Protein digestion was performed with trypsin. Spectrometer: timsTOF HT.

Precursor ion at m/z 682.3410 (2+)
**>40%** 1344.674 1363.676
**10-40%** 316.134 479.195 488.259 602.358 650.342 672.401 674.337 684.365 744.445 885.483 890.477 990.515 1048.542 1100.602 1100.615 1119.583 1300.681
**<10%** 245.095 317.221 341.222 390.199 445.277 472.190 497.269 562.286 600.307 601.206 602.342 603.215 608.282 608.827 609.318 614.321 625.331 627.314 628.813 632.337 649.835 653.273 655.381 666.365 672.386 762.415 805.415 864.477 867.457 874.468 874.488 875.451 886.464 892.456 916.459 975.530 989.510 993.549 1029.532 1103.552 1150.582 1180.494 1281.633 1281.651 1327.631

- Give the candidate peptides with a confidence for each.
  M(+15.99)PAYPWLVENK (very high, 99%)

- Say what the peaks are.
  1363.68: precursor
885.48: y_7
650.34: precursor-CH4SO^2+
1048.54: y_8
479.20: b_4
316.13: b_3
1119.58: y_9
602.36: y_5
245.10: b_2
608.83: y_10^2+
600.31: y_10-NH3^2+
390.20: y_3
867.46: y_7-H2O

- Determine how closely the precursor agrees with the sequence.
  A theoretical m/z of 682.3394 puts the error at +2.4 ppm.